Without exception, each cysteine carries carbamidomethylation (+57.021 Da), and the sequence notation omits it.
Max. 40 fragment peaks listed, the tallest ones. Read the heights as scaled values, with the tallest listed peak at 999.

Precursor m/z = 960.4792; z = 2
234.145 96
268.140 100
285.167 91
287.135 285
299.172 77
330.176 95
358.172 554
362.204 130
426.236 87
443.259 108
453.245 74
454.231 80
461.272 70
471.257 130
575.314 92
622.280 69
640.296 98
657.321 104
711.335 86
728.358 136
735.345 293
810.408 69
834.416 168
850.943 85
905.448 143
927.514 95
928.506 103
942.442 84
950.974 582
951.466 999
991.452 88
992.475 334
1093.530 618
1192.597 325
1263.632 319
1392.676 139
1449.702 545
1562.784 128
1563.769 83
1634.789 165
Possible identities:
* ATNALGEAVTSAVCNVQSK 99%
PTMs: only the fixed ones
Formula: C78H134N24O30S
Explained intensity: 79%
Bond coverage: 15 of 18
Source protein: Titin (PSYICH_LOCUS13344, A0A9P0D1M7)
Measured neutral mass: 1918.944 Da
Interpreted peaks: 234.145 [y2]; 287.135 [b3]; 299.172 [internal-NAL]; 330.176 [a4]; 358.172 [b4]; 362.204 [y3]; 443.259 [y4-H2O]; 453.245 [b5-H2O]; 454.231 [b5-NH3]; 461.272 [y4]; 471.257 [b5]; 575.314 [y5]; 640.296 [b7-NH3]; 657.321 [b7]; 711.335 [b8-NH3]; 728.358 [b8]; 735.345 [y6]; 834.416 [y7]; 905.448 [y8]; 951.466 [precursor-H2O++]; 992.475 [y9]; 1093.530 [y10]; 1192.597 [y11]; 1263.632 [y12]; 1392.676 [y13]; 1449.702 [y14]; 1562.784 [y15]

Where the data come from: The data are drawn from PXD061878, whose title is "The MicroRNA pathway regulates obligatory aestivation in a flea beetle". The sample was sourced from Psylliodes chrysocephalus. Sample details: material: whole body, adult females (pool of 4). Digested with trypsin. Acquisition: HCD on Q Exactive.